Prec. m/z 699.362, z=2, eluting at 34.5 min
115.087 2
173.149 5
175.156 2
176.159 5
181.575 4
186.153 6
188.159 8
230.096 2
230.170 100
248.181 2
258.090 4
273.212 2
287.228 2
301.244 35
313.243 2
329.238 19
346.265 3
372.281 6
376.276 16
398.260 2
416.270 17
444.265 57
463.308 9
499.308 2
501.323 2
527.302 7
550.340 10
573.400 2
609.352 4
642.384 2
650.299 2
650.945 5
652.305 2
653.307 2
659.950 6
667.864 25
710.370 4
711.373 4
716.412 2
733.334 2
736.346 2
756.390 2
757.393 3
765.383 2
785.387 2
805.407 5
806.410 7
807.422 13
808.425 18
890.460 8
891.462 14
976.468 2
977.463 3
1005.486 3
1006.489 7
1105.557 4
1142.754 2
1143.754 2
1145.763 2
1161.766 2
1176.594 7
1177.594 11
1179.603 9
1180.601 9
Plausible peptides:
* (+229.16)-VDM(+15.99)PC(+57.02)SSK(+229.16), probability 0.99
Calculated mass: 1396.7096 Da
Share of listed intensity explained: 56%
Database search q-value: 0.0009
From protein: G protein-regulated inducer of neurite outgrowth 1 (Gprin1, Q3UNH4)
Protein positions: 170-177
Observed mass: 1396.709 Da
Order not shown by the fragments: none
Ion assignments: whole tag (230.170) | a1 (301.244) | b1 (329.238) | y1 (376.276) | a2 (416.270) | b2 (444.265) | y2 (463.308) | b3-CH4SO (527.302) | y3 (550.340) | y4 (710.370) | y5 (807.422) | y6-CH4SO (890.460) | y7-CH4SO (1005.486)

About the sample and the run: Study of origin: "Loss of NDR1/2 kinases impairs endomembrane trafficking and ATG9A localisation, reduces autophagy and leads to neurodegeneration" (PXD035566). The sample was obtained from Mus musculus. Sample details: strain: C57BL/6J background; material: hippocampus; time: postnatal day 20; extract: total proteome (phospho-enrichment flow-through), high-pH reversed-phase fraction; tmt mix: 5 control and 5 Ndr1/2 double knockout hippocampi; fraction: high-pH fraction 4. Proteolytic enzyme: trypsin. Acquisition: HCD on Orbitrap Eclipse.